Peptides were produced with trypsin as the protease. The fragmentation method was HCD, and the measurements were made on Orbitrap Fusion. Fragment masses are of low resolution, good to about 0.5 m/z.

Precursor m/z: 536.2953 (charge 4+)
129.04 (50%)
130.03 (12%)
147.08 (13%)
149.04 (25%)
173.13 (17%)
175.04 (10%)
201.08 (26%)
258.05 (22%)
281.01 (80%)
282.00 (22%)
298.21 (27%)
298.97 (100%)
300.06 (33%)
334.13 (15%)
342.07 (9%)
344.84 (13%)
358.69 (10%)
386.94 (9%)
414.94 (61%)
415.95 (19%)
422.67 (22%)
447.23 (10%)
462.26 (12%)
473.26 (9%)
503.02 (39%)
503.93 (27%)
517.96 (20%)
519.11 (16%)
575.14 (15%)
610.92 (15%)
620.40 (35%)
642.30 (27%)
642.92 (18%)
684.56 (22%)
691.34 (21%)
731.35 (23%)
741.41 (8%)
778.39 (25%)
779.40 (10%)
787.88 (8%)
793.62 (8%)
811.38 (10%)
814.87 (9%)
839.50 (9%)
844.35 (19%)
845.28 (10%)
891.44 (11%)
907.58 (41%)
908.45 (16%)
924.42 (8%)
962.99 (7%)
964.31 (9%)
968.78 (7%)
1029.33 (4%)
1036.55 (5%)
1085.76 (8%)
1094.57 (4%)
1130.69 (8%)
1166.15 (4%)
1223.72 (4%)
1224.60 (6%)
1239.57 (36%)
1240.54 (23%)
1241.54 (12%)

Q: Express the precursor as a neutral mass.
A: 2141.152 Da, calculated as (m/z − 1.00728) × 4.

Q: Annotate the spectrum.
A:
147.08	y1 +K
778.39	y6
891.44	y7 +I
1085.76	y9 +GH
1239.57	y11 +PG
620.40	y11(2+)
684.56	y12(2+) +K
741.41	y13(2+) +L
814.87	y14(2+) +F
907.58	y16(2+) +GE
201.08	b2 +IS
129.04	y1-H2O
173.13	a2
258.05	y2-H2O or b5(2+)
779.40	y6 13C
1240.54	y11 13C

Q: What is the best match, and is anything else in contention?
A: {"ISQGEFLKPGGHILFLEEK": "very high"}

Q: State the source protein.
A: GB1/RHD3-type G domain-containing protein (Q6DCG7), residues 422 to 440.

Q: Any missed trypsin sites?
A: No missed cleavages.

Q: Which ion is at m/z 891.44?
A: The ion y7 gives the peak at m/z 891.44; it corresponds to the last 7 residues (ILFLEEK), charge 1+.

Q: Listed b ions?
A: b2.